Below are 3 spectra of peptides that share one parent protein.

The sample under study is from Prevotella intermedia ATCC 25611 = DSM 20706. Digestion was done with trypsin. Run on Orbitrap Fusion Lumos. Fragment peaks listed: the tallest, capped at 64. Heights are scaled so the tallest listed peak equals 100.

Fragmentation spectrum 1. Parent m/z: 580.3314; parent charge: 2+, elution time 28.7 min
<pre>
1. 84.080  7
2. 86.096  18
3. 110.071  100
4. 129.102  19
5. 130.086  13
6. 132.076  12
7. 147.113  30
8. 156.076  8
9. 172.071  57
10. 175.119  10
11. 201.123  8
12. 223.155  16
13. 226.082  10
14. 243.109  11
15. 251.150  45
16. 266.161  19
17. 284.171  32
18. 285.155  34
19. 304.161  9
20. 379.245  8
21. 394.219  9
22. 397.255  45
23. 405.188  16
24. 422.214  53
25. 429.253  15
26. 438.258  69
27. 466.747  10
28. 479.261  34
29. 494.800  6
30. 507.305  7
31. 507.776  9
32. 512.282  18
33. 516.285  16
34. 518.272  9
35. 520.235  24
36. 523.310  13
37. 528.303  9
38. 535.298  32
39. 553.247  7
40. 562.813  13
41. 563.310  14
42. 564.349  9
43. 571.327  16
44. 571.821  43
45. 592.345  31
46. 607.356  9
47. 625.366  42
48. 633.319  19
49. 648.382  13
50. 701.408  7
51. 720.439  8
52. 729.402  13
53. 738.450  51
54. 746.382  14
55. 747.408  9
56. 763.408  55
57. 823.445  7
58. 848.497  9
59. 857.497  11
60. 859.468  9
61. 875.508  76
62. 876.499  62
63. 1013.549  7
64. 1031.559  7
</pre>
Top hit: NGIHIIDLHK
P(correct): 99%
Marked peaks:
mz,ion
84.08,imm(K-NH3)
86.10,imm(L/I)
110.07,imm(H)
129.10,y1-H2O
130.09,y1-NH3
147.11,y1
172.07,b2
223.16,int(IH-CO)
251.15,int(IH)
266.16,y2-H2O
284.17,y2
285.16,b3
379.25,y3-H2O
394.22,a4
397.26,y3
405.19,b4-NH3
422.21,b4
429.25,y7-H2O²⁺
438.26,y7²⁺
479.26,int(HIID)
494.80,y8²⁺
507.31,a5
512.28,y4
518.27,b5-NH3
523.31,y9²⁺
535.30,b5
571.33,precursor-H2O²⁺
571.82,precursor-NH3²⁺
607.36,y5-H2O
625.37,y5
648.38,b6
720.44,y6-H2O
738.45,y6
746.38,b7-NH3
763.41,b7
848.50,a8
857.50,y7-H2O
859.47,b8-NH3
875.51,y7
876.50,b8
1013.55,b9

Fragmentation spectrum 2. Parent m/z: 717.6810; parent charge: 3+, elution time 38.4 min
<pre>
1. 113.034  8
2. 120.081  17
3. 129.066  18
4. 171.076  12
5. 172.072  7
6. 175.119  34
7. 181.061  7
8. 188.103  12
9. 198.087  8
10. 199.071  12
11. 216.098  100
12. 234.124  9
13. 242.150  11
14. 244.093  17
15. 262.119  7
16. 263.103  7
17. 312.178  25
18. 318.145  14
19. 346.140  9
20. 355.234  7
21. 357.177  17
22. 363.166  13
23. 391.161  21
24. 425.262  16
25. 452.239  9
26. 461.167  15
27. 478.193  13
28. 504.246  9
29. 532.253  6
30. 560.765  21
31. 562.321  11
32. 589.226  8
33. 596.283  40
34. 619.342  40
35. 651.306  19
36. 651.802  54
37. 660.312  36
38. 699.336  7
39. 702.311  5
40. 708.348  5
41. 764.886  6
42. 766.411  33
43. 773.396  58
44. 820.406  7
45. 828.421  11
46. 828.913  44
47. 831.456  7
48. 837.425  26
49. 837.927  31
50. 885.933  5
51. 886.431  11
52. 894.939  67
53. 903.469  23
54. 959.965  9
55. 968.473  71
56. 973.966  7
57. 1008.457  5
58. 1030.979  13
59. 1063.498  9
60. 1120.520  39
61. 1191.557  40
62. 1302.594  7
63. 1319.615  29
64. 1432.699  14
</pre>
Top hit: TNFDQLLQAGC(+57.02)HFGHLHR
P(correct): 99%
Marked peaks:
mz,ion
120.08,imm(F)
129.07,int(AG)
175.12,y1
188.10,a2
198.09,b2-H2O
199.07,b2-NH3
216.10,b2
234.12,int(NF-CO)
242.15,int(QL)
244.09,int(DQ)
262.12,int(NF)
263.10,int(FD)
312.18,y2
346.14,b3-NH3
355.23,int(QLL)
357.18,int(DQL)
363.17,b3
391.16,int(FDQ)
425.26,y3
452.24,y7²⁺
461.17,b4-NH3
478.19,b4
504.25,int(FDQL)
532.25,y8²⁺
560.77,y9²⁺
562.32,y4
589.23,b5-NH3
596.28,y10²⁺
619.34,y5
651.80,y11-NH3²⁺
660.31,y11²⁺
702.31,b6-NH3
708.35,y12-NH3²⁺
764.89,y13-NH3²⁺
766.41,y6
773.40,y13²⁺
828.91,y14-NH3²⁺
837.43,y14²⁺
837.93,y14²⁺+i
885.93,y15-H2O²⁺
886.43,y15-H2O²⁺+i
894.94,y15²⁺
903.47,y7
959.97,y16-NH3²⁺
968.47,y16²⁺
1063.50,y8
1120.52,y9
1191.56,y10
1302.59,y11-NH3
1319.62,y11
1432.70,y12

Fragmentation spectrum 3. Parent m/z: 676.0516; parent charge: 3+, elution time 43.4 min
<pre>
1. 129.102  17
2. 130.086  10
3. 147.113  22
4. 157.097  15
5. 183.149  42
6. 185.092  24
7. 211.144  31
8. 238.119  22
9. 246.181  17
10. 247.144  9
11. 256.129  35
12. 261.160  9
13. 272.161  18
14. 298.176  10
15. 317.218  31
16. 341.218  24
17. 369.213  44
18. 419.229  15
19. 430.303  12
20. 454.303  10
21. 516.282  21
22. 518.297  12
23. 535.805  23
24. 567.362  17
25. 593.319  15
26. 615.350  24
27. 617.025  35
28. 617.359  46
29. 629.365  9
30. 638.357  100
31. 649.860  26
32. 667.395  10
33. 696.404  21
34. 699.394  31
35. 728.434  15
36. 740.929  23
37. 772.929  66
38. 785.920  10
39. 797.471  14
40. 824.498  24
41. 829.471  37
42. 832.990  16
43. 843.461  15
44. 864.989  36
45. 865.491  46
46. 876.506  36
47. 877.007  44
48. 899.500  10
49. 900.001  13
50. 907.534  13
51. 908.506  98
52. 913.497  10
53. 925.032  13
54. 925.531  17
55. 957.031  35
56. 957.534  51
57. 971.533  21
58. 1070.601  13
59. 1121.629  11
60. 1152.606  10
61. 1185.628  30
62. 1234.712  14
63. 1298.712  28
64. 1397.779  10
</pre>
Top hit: LPSALFVIDVM(+15.99)KEHIAVK
P(correct): 99%
Marked peaks:
mz,ion
129.10,y1-H2O
130.09,y1-NH3
147.11,y1
157.10,int(PS-CO)
183.15,a2
185.09,int(PS)
211.14,b2
238.12,int(PSA-H2O)
246.18,y2
247.14,int(FV)
256.13,int(PSA)
261.16,int(LF)
272.16,int(SAL)
298.18,b3
317.22,y3
341.22,a4
369.21,b4
419.23,int(SALF)
430.30,y4
516.28,int(PSALF)
535.81,y9²⁺
567.36,y5
593.32,y10²⁺
615.35,int(PSALFV)
629.37,b6
638.36,y17³⁺
649.86,y11²⁺
667.40,y12-CH4SO²⁺
696.40,y6
699.39,y12²⁺
728.43,b7
740.93,y13-CH4SO²⁺
772.93,y13²⁺
797.47,y14-CH4SO²⁺
824.50,y7
829.47,y14²⁺
832.99,y15-CH4SO²⁺
864.99,y15²⁺
865.49,y15²⁺+i
876.51,y16-CH4SO²⁺
877.01,y16-CH4SO²⁺+i
899.50,y16-H2O²⁺
900.00,y16-H2O²⁺+i
907.53,y8-CH4SO
908.51,y16²⁺
925.03,y17-CH4SO²⁺
925.53,y17-CH4SO²⁺+i
957.03,y17²⁺
957.53,y17²⁺+i
971.53,y8
1070.60,y9
1121.63,y10-CH4SO
1185.63,y10
1234.71,y11-CH4SO
1298.71,y11
1397.78,y12

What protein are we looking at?
Small ribosomal subunit protein uS2 (rpsB, A0A2G9IGJ8).

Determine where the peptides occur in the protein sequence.
TNFDQLLQAGCHFGHLHR (4-21), NGIHIIDLHK (36-45), LPSALFVIDVMKEHIAVK (157-174).

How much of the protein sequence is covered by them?
Sequence coverage: 46/280 residues, 16%.